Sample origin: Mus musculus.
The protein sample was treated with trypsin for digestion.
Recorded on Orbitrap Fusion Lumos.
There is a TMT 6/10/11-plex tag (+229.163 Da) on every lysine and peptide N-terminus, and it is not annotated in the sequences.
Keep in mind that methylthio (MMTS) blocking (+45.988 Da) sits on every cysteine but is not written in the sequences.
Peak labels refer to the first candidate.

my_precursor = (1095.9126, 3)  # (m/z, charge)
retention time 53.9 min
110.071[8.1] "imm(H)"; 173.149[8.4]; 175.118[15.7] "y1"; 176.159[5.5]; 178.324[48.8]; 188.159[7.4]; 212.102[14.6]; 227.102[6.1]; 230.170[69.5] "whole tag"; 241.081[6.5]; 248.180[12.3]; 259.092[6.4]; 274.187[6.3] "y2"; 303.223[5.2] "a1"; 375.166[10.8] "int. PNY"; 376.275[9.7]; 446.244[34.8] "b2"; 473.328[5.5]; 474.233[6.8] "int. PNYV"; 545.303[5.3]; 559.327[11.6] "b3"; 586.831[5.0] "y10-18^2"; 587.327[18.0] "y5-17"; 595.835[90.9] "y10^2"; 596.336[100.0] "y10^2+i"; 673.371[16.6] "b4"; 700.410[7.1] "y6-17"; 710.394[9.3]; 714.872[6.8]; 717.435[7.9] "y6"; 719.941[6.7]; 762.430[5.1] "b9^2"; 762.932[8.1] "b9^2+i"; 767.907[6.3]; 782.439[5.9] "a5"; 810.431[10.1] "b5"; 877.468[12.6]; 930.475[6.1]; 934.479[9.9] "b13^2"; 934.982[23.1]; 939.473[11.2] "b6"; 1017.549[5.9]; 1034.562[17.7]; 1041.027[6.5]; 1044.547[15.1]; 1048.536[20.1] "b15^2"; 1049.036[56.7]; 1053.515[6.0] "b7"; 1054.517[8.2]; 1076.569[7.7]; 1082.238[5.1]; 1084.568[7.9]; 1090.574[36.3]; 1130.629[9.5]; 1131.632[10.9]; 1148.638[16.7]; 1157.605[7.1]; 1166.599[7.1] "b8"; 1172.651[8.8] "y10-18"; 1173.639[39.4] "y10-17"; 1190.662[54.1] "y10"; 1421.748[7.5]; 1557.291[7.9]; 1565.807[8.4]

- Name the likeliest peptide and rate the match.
  TDLNHENLKGGDDLDPNYVLSSRVR
Probability: 99%
Other candidates: none close

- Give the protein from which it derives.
  Creatine kinase M-type (Ckm, P07310), residues 108 to 132.

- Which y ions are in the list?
  y1, y2, y6 and y10.

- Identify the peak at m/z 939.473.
  Identity of m/z 939.473: b6 - the first 6 residues (TDLNHE), charge 1+.

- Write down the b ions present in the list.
  b2, b3, b4, b5, b6, b7, b8, b9, b13 and b15.